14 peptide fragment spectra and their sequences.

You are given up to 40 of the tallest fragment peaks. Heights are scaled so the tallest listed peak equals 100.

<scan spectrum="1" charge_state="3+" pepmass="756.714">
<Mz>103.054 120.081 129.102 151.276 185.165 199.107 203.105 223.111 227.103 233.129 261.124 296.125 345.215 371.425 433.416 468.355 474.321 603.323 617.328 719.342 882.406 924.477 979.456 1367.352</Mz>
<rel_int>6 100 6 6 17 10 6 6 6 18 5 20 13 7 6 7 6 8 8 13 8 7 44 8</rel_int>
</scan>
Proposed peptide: LVFNEILPESFPYMNEPTK
P(correct): 90%
Mods: none; Theoretical neutral mass: 2267.1184 Da; Observed mass: 2267.120 Da
Annotation: 120.08 -> imm(F), 979.46 -> y8, 233.13 -> internal-PY-CO, 185.17 -> a2, 719.34 -> y6, 345.22 -> y3, 199.11 -> internal-PT, 882.41 -> y7, 129.10 -> y1-H2O, 227.10 -> internal-PE, 261.12 -> internal-PY

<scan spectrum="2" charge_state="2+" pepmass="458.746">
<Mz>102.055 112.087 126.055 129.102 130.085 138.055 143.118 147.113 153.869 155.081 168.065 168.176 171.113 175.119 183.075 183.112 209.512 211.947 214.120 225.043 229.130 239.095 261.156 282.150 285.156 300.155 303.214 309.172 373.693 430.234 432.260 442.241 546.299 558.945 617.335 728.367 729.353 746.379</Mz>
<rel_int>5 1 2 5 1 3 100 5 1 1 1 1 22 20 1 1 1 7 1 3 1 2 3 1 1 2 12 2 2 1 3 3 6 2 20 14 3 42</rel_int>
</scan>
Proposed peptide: GIEANEKR
P(correct): 99%
Mods: none; Theoretical neutral mass: 915.4774 Da; Observed mass: 915.477 Da
Annotation: 143.12 -> a2, 746.38 -> y6, 171.11 -> b2, 175.12 -> y1, 617.34 -> y5, 728.37 -> y6-H2O, 303.21 -> y2, 546.30 -> y4, 102.06 -> imm(E), 729.35 -> y6-NH3, 432.26 -> y3, 309.17 -> y5²⁺, 373.69 -> y6²⁺, 300.16 -> b3, 112.09 -> imm(R-NH3), 430.23 -> y7²⁺

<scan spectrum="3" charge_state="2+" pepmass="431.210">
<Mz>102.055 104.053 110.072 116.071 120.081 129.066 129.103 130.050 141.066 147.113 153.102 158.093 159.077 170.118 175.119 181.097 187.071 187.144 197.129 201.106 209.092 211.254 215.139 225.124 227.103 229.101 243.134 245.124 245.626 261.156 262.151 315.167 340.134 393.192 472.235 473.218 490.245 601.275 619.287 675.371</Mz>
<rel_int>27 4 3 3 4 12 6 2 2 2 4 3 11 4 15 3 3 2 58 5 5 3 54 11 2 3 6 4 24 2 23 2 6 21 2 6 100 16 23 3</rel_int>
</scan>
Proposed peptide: EIEPMSR
P(correct): 99%
Mods: none; Theoretical neutral mass: 860.4062 Da; Observed mass: 860.405 Da
Annotation: 490.25 -> y4, 215.14 -> a2, 102.06 -> a1, 245.63 -> y4²⁺, 619.29 -> y5, 262.15 -> y2, 393.19 -> y3, 601.28 -> y5-H2O, 175.12 -> y1, 225.12 -> b2-H2O, 243.13 -> b2, 473.22 -> y4-NH3, 209.09 -> internal-EP-H2O, 201.11 -> internal-PM-CO, 245.12 -> y2-NH3, 104.05 -> imm(M), 229.10 -> internal-PM, 158.09 -> y1-NH3, 472.24 -> y4-H2O, 227.10 -> internal-EP

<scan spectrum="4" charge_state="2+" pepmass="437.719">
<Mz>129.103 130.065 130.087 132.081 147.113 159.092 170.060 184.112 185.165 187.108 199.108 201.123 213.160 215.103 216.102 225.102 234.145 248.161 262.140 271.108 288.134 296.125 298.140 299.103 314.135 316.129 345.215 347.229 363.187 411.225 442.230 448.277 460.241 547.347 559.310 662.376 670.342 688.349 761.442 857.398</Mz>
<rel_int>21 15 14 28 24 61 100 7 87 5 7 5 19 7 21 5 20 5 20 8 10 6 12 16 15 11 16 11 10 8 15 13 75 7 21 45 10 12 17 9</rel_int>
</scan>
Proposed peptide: WEVPTDK
P(correct): 99%
Mods: none; Theoretical neutral mass: 873.4232 Da; Observed mass: 873.423 Da
Annotation: 460.24 -> y4, 159.09 -> imm(W), 147.11 -> y1, 129.10 -> y1-H2O, 559.31 -> y5, 262.14 -> y2, 314.14 -> internal-PTD, 442.23 -> y4-H2O, 130.09 -> y1-NH3, 688.35 -> y6, 316.13 -> b2, 670.34 -> y6-H2O, 288.13 -> a2, 363.19 -> y3, 296.13 -> internal-PTD-H2O

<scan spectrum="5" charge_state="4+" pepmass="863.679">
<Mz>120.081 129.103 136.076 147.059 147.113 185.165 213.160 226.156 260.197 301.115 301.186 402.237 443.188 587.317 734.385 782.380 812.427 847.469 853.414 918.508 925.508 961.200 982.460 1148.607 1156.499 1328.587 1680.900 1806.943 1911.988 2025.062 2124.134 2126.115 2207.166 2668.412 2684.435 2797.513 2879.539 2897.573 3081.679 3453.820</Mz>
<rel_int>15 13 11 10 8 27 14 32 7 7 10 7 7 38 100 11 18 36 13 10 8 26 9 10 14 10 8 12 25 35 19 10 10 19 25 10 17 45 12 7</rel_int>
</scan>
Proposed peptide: EGRDQLIITGIYAHIGC[+71.0371]LVTAC[+71.0371]EAFMEDIK
P(correct): 90%
Observed mass: 3450.687 Da
Annotation: 2025.06 -> b18, 1911.99 -> b17, 2124.13 -> b19, 812.43 -> b7, 120.08 -> imm(F), 1156.50 -> y9, 853.41 -> y7, 129.10 -> y1-H2O, 782.38 -> y6, 136.08 -> imm(Y), 1328.59 -> y11, 1148.61 -> b21²⁺, 2207.17 -> b20-H2O, 982.46 -> y8, 925.51 -> b8, 1680.90 -> b15, 147.11 -> y1, 260.20 -> y2

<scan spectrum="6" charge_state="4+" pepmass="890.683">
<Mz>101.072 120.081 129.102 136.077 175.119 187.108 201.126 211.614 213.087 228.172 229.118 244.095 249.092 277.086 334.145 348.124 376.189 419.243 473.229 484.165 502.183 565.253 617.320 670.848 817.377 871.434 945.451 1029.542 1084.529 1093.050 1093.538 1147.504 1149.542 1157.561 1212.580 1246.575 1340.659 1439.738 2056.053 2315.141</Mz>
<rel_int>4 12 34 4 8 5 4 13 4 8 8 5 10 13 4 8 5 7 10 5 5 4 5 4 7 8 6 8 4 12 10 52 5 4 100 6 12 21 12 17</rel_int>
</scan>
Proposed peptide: M[Oxidation]EALREAQSDVEEGADFLIVKPSLSYMDIMR
P(correct): 90%
Mods: oxidation on M1; Theoretical neutral mass: 3558.7044 Da; Observed mass: 3558.703 Da
Annotation: 1212.58 -> y10, 1147.50 -> b10, 1439.74 -> y12, 277.09 -> b2, 2056.05 -> y18, 1340.66 -> y11, 120.08 -> imm(F), 1093.05 -> y19²⁺, 473.23 -> b8²⁺, 249.09 -> a2, 348.12 -> b3, 229.12 -> internal-VE, 175.12 -> y1, 228.17 -> internal-VK, 817.38 -> b7, 419.24 -> y3, 945.45 -> b8, 1246.58 -> b11, 617.32 -> b5, 376.19 -> internal-DFL, 244.10 -> internal-GAD, 201.13 -> internal-SL, 101.07 -> imm(Q), 136.08 -> imm(Y), 565.25 -> b10-H2O²⁺, 213.09 -> b2-CH4SO, 1157.56 -> y20²⁺, 1084.53 -> y19-NH3²⁺, 670.85 -> y11²⁺

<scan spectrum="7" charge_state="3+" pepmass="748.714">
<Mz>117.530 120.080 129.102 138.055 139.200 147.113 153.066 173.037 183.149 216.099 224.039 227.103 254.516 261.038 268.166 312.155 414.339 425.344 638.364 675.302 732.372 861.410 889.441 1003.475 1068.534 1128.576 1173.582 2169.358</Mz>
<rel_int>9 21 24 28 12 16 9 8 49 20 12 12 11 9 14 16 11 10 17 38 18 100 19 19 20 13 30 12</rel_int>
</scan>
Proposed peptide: AIRDEFEPIGLNTLNNNGEK
P(correct): 90%
Mods: none; Theoretical neutral mass: 2243.1182 Da; Observed mass: 2243.120 Da
Annotation: 861.41 -> b7, 675.30 -> y6, 1173.58 -> y11, 129.10 -> y1-H2O, 120.08 -> imm(F), 216.10 -> internal-NT, 1003.48 -> y9, 889.44 -> y8, 732.37 -> b6, 147.11 -> y1, 268.17 -> internal-PIG, 1128.58 -> b10, 227.10 -> internal-EP

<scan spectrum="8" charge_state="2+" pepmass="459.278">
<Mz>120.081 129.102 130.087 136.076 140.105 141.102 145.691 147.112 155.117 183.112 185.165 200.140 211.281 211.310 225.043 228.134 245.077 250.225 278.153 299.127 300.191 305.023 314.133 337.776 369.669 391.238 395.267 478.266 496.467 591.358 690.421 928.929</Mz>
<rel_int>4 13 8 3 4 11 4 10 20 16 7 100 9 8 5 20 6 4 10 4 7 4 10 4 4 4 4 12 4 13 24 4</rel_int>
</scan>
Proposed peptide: NIVLSLMK
P(correct): 99%
Mods: none; Theoretical neutral mass: 916.5416 Da; Observed mass: 916.541 Da
Annotation: 200.14 -> a2, 690.42 -> y6, 228.13 -> b2, 129.10 -> y1-H2O, 591.36 -> y5, 478.27 -> y4, 278.15 -> y2, 147.11 -> y1, 130.09 -> y1-NH3, 300.19 -> internal-VLS, 391.24 -> y3

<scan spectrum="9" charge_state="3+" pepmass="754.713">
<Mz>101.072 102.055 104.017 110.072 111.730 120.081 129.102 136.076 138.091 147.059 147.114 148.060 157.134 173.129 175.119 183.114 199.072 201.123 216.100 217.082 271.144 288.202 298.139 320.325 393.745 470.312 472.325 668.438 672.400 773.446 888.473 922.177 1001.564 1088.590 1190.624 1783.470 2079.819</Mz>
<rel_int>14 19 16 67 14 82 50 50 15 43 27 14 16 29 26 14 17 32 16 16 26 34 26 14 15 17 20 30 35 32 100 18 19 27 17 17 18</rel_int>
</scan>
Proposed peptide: ESVENGVAC[+71.0371]LTSLDTAEAILR
P(correct): 90%
Observed mass: 2261.117 Da
Annotation: 888.47 -> y8, 672.40 -> y6, 288.20 -> y2, 773.45 -> y7, 1088.59 -> y10, 298.14 -> b3-H2O, 175.12 -> y1, 472.33 -> y4, 102.06 -> a1, 1001.56 -> y9, 199.07 -> b2-H2O, 217.08 -> b2

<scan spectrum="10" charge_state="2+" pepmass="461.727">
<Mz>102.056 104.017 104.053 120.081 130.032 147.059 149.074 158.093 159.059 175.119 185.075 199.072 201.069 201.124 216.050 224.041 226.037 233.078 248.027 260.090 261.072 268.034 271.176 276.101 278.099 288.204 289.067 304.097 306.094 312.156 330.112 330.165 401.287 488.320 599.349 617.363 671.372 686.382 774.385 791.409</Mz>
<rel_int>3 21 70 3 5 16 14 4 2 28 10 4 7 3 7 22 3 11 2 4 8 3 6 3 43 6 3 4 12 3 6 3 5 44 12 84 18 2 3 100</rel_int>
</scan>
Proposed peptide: MC[+71.0371]ESLLR
P(correct): 90%
Observed mass: 921.439 Da
Annotation: 791.41 -> y6, 617.36 -> y5, 104.05 -> imm(M), 488.32 -> y4, 278.10 -> a2, 175.12 -> y1, 306.09 -> b2, 599.35 -> y5-H2O, 288.20 -> y2, 271.18 -> y2-NH3, 401.29 -> y3, 304.10 -> internal-C[+71.0371]E, 158.09 -> y1-NH3, 102.06 -> imm(E), 774.39 -> y6-NH3, 330.17 -> internal-ESL, 201.12 -> internal-SL, 312.16 -> internal-ESL-H2O, 276.10 -> internal-C[+71.0371]E-CO

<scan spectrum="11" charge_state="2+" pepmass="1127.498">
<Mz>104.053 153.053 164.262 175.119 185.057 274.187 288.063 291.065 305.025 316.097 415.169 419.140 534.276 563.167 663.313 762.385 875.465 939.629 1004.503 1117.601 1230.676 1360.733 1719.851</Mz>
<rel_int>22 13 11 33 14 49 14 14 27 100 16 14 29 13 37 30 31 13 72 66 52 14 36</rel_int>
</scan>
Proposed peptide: C[+71.0371]DM[+15.9949]VDDEELLELVEMEVR
P(correct): 90%
Observed mass: 2252.981 Da
Annotation: 1004.50 -> y8, 1117.60 -> y9, 1230.68 -> y10, 274.19 -> y2, 663.31 -> y5, 175.12 -> y1, 875.47 -> y7, 762.39 -> y6, 534.28 -> y4, 104.05 -> imm(M)

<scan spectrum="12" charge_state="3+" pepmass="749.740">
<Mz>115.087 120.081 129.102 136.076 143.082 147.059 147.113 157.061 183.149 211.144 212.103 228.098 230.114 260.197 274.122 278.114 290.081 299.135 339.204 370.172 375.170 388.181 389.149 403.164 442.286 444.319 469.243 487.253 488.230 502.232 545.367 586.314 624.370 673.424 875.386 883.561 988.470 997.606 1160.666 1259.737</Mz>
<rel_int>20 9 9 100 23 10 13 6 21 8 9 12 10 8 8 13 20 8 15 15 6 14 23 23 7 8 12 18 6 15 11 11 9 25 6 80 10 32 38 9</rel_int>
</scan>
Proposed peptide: AASSAVVC[+71.0371]DIVYNPIQTALLK
P(correct): 90%
Observed mass: 2246.198 Da
Annotation: 136.08 -> imm(Y), 883.56 -> y8, 1160.67 -> y10, 997.61 -> y9, 673.42 -> y6, 389.15 -> internal-VC[+71.0371]D, 403.16 -> internal-C[+71.0371]DI, 143.08 -> b2, 183.15 -> internal-PI-CO, 290.08 -> internal-C[+71.0371]D, 115.09 -> a2, 487.25 -> b6, 339.20 -> internal-PIQ, 370.17 -> b5-H2O, 502.23 -> internal-VC[+71.0371]DI, 388.18 -> b5, 147.11 -> y1, 278.11 -> internal-YN, 469.24 -> b6-H2O, 545.37 -> y5, 586.31 -> b7, 988.47 -> b10, 230.11 -> b3, 624.37 -> internal-PIQTAL, 212.10 -> b3-H2O, 1259.74 -> y11, 129.10 -> y1-H2O, 299.14 -> b4-H2O, 211.14 -> internal-PI, 274.12 -> internal-VC[+71.0371], 444.32 -> y4, 260.20 -> y2, 442.29 -> y8²⁺, 375.17 -> internal-YNP, 875.39 -> b9

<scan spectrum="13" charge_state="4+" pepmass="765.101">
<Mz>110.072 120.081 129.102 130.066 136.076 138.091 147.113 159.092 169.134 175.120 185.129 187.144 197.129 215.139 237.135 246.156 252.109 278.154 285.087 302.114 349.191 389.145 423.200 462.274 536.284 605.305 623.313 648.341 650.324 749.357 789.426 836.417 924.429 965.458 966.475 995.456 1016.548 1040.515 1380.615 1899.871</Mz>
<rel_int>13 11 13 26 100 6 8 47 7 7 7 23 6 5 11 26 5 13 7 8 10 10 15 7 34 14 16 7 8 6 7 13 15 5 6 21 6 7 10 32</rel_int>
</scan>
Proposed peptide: HVDAISWDAYPVWHNDWESTADLAMK
P(correct): 99%
Mods: none; Theoretical neutral mass: 3056.3763 Da; Observed mass: 3056.375 Da
Annotation: 136.08 -> imm(Y), 159.09 -> imm(W), 536.28 -> b5, 1899.87 -> y16, 995.46 -> b9, 623.31 -> b6, 423.20 -> b4, 924.43 -> b8, 605.31 -> b6-H2O, 110.07 -> imm(H), 836.42 -> y8, 278.15 -> y2, 129.10 -> y1-H2O, 237.14 -> b2, 389.15 -> internal-SWD, 1380.62 -> y12, 349.19 -> y3, 147.11 -> y1, 302.11 -> internal-WD, 169.13 -> internal-PV-CO, 648.34 -> y6, 185.13 -> internal-AI, 462.27 -> y4, 197.13 -> internal-PV, 965.46 -> y9, 252.11 -> internal-HN

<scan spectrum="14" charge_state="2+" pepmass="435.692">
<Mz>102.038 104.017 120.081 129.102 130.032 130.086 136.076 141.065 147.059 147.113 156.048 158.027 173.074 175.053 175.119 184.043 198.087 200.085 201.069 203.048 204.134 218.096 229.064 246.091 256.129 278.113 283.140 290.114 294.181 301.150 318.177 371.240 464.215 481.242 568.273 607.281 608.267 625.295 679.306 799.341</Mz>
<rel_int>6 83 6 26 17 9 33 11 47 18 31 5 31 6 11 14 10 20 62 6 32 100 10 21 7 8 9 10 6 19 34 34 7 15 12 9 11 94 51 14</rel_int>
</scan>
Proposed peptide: AC[+71.0371]GSYNGK
P(correct): 90%
Observed mass: 869.369 Da
Annotation: 218.10 -> a2, 625.30 -> y6, 318.18 -> y3, 136.08 -> imm(Y), 204.13 -> y2, 129.10 -> y1-H2O, 246.09 -> b2, 301.15 -> y3-NH3, 147.11 -> y1, 481.24 -> y4, 799.34 -> y7, 568.27 -> y5, 608.27 -> y6-NH3, 130.09 -> y1-NH3, 607.28 -> y6-H2O, 278.11 -> internal-YN, 464.22 -> y4-NH3

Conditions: Organism(s): Bacillus subtilis subsp. subtilis str. 168. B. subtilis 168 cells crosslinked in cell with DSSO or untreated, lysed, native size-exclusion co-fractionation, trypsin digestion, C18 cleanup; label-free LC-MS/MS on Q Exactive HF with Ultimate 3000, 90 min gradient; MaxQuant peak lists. The proteins had been digested by trypsin.